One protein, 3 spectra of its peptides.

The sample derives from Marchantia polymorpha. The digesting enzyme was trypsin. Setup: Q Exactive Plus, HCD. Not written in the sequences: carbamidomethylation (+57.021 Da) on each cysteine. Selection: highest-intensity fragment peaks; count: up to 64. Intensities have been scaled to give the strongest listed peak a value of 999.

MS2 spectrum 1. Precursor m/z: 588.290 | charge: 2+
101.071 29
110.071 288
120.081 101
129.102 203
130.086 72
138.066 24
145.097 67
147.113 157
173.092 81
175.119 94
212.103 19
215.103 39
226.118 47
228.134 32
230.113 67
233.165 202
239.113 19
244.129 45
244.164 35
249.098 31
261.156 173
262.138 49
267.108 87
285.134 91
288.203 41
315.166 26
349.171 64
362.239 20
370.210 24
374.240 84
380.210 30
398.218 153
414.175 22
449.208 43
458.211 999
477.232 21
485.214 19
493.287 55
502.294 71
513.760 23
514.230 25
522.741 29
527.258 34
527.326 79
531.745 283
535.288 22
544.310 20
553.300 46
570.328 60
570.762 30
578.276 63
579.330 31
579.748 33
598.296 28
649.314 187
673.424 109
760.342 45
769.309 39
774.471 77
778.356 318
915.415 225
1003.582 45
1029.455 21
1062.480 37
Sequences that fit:
1. IFHEATQSDK (very high, 99%)
Peaks accounted for: [(101.071, "immonium Q"), (110.071, "immonium H"), (120.081, "immonium F"), (129.102, "y1-H2O"), (130.086, "y1-NH3"), (145.097, "internal-AT-CO"), (147.113, "y1"), (173.092, "internal-AT"), (212.103, "internal-TQ-H2O"), (230.113, "internal-TQ"), (233.165, "a2"), (239.113, "internal-HE-CO"), (244.129, "y2-H2O"), (249.098, "internal-HE-H2O"), (261.156, "b2"), (262.138, "y2"), (267.108, "internal-HE"), (285.134, "internal-FH"), (349.171, "y3"), (380.210, "b3-H2O"), (398.218, "b3"), (414.175, "internal-FHE"), (449.208, "b8-NH3^2"), (458.211, "y8^2"), (477.232, "y4"), (485.214, "internal-FHEA"), (522.741, "y9-H2O^2"), (527.258, "b4"), (531.745, "y9^2"), (578.276, "y5"), (598.296, "b5"), (649.314, "y6"), (760.342, "y7-H2O"), (778.356, "y7"), (915.415, "y8"), (1029.455, "b9"), (1062.480, "y9")]

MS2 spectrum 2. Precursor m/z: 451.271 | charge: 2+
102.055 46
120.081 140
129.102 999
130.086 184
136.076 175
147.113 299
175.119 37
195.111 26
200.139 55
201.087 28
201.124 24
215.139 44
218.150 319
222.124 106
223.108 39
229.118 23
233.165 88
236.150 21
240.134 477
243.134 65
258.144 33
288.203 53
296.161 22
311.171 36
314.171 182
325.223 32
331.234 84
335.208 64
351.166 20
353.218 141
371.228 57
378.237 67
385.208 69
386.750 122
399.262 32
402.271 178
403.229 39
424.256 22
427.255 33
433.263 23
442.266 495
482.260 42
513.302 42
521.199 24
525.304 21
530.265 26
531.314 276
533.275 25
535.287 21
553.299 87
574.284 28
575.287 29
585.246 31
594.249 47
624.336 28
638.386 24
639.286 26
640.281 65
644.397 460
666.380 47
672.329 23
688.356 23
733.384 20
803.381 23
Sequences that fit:
1. EKIEAIAK (very high, 99%)
Peaks accounted for: [(102.055, "a1"), (129.102, "y1-H2O"), (130.086, "y1-NH3"), (147.113, "y1"), (200.139, "y2-H2O"), (201.087, "internal-EA"), (201.124, "y2-NH3"), (215.139, "internal-IE-CO"), (218.150, "y2"), (240.134, "b2-H2O"), (243.134, "internal-IE"), (258.144, "b2"), (296.161, "internal-IEA-H2O"), (314.171, "internal-IEA"), (331.234, "y3"), (353.218, "b3-H2O"), (371.228, "b3"), (378.237, "y7-NH3^2"), (385.208, "internal-EAIA"), (386.750, "y7^2"), (402.271, "y4"), (427.255, "internal-IEAI"), (442.266, "precursor-H2O^2"), (482.260, "b4-H2O"), (513.302, "y5-H2O"), (531.314, "y5"), (553.299, "b5-H2O"), (644.397, "y6"), (666.380, "b6-H2O")]

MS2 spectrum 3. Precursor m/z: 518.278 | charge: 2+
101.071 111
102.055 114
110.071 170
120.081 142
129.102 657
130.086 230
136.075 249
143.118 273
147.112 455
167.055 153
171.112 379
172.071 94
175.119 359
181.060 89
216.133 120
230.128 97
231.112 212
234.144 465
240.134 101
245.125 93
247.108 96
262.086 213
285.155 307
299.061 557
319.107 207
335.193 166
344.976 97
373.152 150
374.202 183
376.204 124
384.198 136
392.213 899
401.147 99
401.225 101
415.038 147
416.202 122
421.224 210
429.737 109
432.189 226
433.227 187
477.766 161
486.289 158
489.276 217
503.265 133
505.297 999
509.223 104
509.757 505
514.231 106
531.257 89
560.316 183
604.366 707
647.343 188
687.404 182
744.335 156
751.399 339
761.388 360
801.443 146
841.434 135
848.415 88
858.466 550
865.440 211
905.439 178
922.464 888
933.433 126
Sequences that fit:
1. LGNM[+15.9949]VLGTSK (very high, 99%)
Peaks accounted for: [(129.102, "y1-H2O"), (130.086, "y1-NH3"), (143.118, "a2"), (147.112, "y1"), (171.112, "b2"), (172.071, "internal-GN"), (216.133, "y2-H2O"), (234.144, "y2"), (247.108, "internal-M[+15.9949]V"), (262.086, "internal-NM[+15.9949]"), (285.155, "b3"), (319.107, "internal-GNM[+15.9949]"), (335.193, "y3"), (374.202, "y4-H2O"), (376.204, "y7^2"), (392.213, "y4"), (401.225, "y8-CH4SO^2"), (432.189, "b4"), (433.227, "y8^2"), (503.265, "a5"), (505.297, "y5"), (514.231, "b5-NH3"), (531.257, "b5"), (604.366, "y6"), (687.404, "y7-CH4SO"), (751.399, "y7"), (801.443, "y8-CH4SO"), (848.415, "y8-NH3"), (858.466, "y9-CH4SO"), (865.440, "y8"), (905.439, "y9-NH3"), (922.464, "y9")]

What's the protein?
formate--tetrahydrofolate ligase (Mp_7g15390, A0AAF6BZV5).

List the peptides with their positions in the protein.
IFHEATQSDK (162-171), LGNMVLGTSK (285-294), EKIEAIAK (524-531).

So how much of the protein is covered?
They cover 28 of 634 residues (4%).